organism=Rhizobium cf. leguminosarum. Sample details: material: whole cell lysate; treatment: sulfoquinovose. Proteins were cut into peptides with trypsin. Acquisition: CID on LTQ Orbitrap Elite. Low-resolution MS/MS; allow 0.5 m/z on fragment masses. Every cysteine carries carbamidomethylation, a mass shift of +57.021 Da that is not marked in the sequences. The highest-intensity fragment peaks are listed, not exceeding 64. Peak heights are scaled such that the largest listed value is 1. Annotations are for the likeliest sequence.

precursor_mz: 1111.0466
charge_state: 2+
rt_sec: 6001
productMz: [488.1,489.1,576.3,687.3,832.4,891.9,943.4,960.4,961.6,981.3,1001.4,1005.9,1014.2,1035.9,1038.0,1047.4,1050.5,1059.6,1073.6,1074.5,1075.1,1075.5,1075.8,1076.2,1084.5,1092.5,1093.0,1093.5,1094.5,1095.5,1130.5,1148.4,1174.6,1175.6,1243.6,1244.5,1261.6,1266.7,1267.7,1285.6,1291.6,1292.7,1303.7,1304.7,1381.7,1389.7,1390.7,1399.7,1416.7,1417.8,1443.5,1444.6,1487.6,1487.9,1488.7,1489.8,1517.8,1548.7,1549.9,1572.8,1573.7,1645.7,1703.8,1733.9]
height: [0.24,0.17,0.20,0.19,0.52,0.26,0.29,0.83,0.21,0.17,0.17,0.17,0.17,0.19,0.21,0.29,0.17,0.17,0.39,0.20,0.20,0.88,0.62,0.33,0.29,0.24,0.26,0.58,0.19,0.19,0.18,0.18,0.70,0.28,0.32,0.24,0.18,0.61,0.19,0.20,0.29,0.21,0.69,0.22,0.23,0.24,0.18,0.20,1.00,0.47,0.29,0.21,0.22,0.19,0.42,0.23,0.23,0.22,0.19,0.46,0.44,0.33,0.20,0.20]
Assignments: 1416.7 is y12, 1075.5 is y19(2+), 960.4 is y8, 1174.6 is y10, 1303.7 is y11, 832.4 is y7, 1417.8 is y12 iso1, 1572.8 is y14, 1573.7 is y14 iso1, 1073.6 is y9, 1645.7 is b15, 1243.6 is b12-H2O, 943.4 is y8-NH3, 1047.4 is b10, 1175.6 is y10 iso1, 1244.5 is b12-H2O iso1, 1389.7 is b13, 1517.8 is b14, 1304.7 is y11 iso1, 961.6 is y8 iso1, 576.3 is y5, 1285.6 is y11-H2O, 1703.8 is y15, 1399.7 is y12-NH3, 1074.5 is y9 iso1, 687.3 is y6-NH3, 1261.6 is b12, 1130.5 is b11-H2O, 1390.7 is b13 iso1
Proposed peptide: AESVMMGVLETIQQQSNDIK
Match probability: 99%
Molecular formula: C92H157N25O34S2
Calculated mass: 2220.0766 Da
Precursor error: +0.9 ppm
Matched intensity: 55%
Protein: Threonine--tRNA ligase (thrS, A0A444I889)
Residues: 444-463